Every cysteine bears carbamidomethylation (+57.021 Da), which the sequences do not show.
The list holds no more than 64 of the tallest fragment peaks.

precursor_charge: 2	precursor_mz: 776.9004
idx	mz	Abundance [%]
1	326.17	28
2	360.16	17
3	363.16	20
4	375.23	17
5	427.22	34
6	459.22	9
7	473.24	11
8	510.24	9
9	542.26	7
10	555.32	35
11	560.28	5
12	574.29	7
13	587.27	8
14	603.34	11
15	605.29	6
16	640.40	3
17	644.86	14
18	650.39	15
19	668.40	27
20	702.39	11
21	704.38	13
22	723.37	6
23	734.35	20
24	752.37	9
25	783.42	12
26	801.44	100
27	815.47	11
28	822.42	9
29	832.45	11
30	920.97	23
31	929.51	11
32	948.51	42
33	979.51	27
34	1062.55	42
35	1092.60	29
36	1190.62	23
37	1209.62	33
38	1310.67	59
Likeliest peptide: EITFNFPTIDKLD - 99%
Modifications: none
Calculated monoisotopic mass: 1551.7821 Da
Error: +2.7 ppm
Bonds covered: 7 of 12
Order not fixed by the main ion series: E1-I2, P7-T8, I9-D10, K11-D13
Assigned peaks:
mz,ion
801.44,y7
1310.67,y11
1062.55,y9
948.51,y8
555.32,int PTIDK
1209.62,y10
668.40,int PTIDKL
734.35,b6-H2O
375.23,y3
783.42,y7-H2O
473.24,b4-H2O
603.34,y5
752.37,b6
510.24,int TFNF
605.29,b5

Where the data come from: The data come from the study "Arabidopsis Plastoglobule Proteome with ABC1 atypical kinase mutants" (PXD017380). Species: Arabidopsis thaliana. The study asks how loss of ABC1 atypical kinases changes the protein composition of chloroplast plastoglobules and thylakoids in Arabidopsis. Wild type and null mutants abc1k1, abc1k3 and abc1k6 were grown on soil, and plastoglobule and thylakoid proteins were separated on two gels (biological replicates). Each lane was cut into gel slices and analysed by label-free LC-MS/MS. The sample: strain: Col-0; time: 2.5 weeks growth; medium: soil, 16 hour photoperiod. The digesting enzyme was trypsin. Run on Q Exactive.